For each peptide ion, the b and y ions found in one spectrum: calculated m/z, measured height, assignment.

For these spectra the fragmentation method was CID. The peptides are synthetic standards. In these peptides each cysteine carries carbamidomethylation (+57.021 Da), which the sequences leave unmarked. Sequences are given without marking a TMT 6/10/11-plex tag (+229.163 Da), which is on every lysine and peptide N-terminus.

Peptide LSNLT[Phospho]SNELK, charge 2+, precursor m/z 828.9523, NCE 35
<pre>
343.254 / 1700 b1
376.276 / 2600 y1
430.286 / 500 b2
489.360 / 2700 y2
500.749 / 200 y6 2+
544.329 / 1000 b3
557.291 / 400 y7 2+
618.402 / 700 y3
657.413 / 2099 b4
732.445 / 1400 y4
819.477 / 9999 y5
925.459 / 100 b6
1000.491 / 300 y6
1039.502 / 300 b7
1113.575 / 200 y7
1168.545 / 1300 b8
1227.618 / 400 y8
1281.629 / 1000 b9
1314.650 / 800 y9
</pre>

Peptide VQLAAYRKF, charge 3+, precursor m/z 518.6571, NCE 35
<pre>
166.086 / 476 y1
329.239 / 2856 b1
340.226 / 476 y3 2+
421.758 / 2856 y4 2+
457.297 / 8568 b2
492.795 / 1428 y6 2+
523.344 / 5239 y2
549.337 / 2856 y7 2+
570.381 / 9047 b3
613.366 / 9047 y8 2+
641.418 / 9047 b4
679.445 / 476 y3
712.456 / 9999 b5
875.519 / 1428 b6
913.546 / 476 y5
</pre>

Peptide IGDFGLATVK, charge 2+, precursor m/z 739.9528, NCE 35
<pre>
343.254 / 1100 b1
376.276 / 3100 y1
400.276 / 500 b2
475.344 / 1200 y2
515.303 / 9999 b3
568.829 / 100 y9 2+
576.392 / 1999 y3
647.429 / 1899 y4
662.371 / 1700 b4
719.393 / 1899 b5
760.513 / 500 y5
817.534 / 1700 y6
832.477 / 1400 b6
903.514 / 1300 b7
964.603 / 8197 y7
1004.561 / 1000 b8
1079.630 / 400 y8
1103.630 / 900 b9
1136.651 / 1899 y9
</pre>